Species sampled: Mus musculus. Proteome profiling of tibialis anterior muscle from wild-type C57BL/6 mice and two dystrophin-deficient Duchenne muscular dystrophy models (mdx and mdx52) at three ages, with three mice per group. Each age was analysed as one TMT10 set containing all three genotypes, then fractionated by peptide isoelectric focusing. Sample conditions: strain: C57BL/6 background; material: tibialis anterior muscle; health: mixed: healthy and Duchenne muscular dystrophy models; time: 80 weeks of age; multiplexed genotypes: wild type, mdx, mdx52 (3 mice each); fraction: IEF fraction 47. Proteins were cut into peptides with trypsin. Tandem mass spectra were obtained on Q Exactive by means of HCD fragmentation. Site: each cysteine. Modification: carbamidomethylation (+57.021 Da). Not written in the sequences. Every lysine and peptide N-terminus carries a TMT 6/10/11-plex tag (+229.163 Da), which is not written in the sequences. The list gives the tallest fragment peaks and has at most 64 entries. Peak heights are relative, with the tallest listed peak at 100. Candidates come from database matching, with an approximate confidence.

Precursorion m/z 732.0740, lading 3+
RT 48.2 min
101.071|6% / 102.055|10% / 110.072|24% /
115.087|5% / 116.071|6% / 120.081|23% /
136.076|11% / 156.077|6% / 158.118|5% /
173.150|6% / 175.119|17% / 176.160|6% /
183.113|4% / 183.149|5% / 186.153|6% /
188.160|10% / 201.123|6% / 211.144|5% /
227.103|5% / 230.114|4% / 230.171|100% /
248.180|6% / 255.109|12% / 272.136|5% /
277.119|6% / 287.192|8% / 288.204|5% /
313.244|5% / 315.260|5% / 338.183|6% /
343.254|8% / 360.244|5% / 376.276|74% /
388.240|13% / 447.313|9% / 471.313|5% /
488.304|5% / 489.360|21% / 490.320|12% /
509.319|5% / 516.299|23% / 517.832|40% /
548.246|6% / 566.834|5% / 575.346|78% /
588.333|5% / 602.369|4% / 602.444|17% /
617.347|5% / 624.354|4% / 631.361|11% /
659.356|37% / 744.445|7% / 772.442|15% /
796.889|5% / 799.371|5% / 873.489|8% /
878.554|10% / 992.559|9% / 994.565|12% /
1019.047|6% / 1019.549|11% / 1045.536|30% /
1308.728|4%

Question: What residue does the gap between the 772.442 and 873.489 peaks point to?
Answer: Spacing 101.047 -> threonine (T), residue mass 101.048.

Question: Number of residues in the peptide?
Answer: 15 residues.

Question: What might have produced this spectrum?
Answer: GTQE[Methyl]ITGDDRFELIK (90%)

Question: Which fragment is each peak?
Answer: tag ion = 230.171, y7++ = 575.346, y1 = 376.276, y6++ = 517.832, b4 = 659.356, b8 = 1045.536, b3 = 516.299, imm. F = 120.081, y2 = 489.360, y3 = 602.444, b5 = 772.442, b2 = 388.240, a4 = 631.361, y5 = 878.554, imm. E = 102.055, b6 = 873.489, b1 = 287.192, a5 = 744.445, int FE = 277.119, int DRFE = 548.246, imm. Q = 101.071, y7-NH3++ = 566.834, y6-NH3++ = 509.319, a3 = 488.304, a2 = 360.244, b12++ = 796.889, int DR = 272.136, int TQ = 230.114

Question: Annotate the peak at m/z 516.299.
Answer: Identity of m/z 516.299: b3 - the first 3 residues (GTQ), charge 1+.

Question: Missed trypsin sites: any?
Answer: Missed cleavage count: 1; located after R10.